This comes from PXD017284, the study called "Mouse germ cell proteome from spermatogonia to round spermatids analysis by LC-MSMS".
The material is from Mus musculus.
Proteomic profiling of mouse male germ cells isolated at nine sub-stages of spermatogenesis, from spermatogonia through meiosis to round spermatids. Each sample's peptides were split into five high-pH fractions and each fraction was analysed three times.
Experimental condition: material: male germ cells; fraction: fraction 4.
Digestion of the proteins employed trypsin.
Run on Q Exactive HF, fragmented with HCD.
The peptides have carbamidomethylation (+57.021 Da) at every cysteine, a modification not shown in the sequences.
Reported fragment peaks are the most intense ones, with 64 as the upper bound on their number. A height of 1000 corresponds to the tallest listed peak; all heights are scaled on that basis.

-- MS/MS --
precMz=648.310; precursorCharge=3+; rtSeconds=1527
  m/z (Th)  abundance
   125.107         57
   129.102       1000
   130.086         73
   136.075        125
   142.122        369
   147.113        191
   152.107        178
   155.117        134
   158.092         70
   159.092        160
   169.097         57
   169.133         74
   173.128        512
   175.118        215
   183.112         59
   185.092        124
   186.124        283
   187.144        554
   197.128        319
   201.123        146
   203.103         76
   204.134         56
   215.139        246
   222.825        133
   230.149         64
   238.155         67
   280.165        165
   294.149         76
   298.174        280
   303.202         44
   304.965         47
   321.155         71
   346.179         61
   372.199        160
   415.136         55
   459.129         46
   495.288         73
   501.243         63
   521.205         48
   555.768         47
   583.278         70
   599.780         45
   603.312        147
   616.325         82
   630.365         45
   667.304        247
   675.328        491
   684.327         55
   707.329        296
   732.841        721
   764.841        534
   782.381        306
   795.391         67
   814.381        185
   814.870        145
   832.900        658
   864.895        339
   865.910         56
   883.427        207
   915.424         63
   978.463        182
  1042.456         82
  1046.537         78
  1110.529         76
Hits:
#1 LTTVDSQRPGGM(ox)TSTYGR [very high]
Modified residues: oxidation on M12; Formula: C79H131N25O30S; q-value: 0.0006; Source protein: Transcription elongation factor SPT5 (Supt5h, O55201); Location: 744-761; Taxon: Mus musculus; Observed mass: 1941.908 Da; Order taken from the database: S6-Q7, P9-M12, S14-G17
Peaks accounted for:
y1: 175.118
y5: 583.278
y6: 684.327
y10: 1042.456
y11^2: 599.780
y13^2: 707.329
y14^2: 764.841
y15^2: 814.381
y16^2: 864.895
y17^2: 915.424
b2: 215.139
y1-17: 158.092
y6-17: 667.304
y10-64: 978.463
y13-64^2: 675.328
y14-64^2: 732.841
y15-64^2: 782.381
y16-64^2: 832.900
y17-64^2: 883.427
b2-18: 197.128
b3-18: 298.174
a2: 187.144
internal SQR: 372.199
Y immonium: 136.075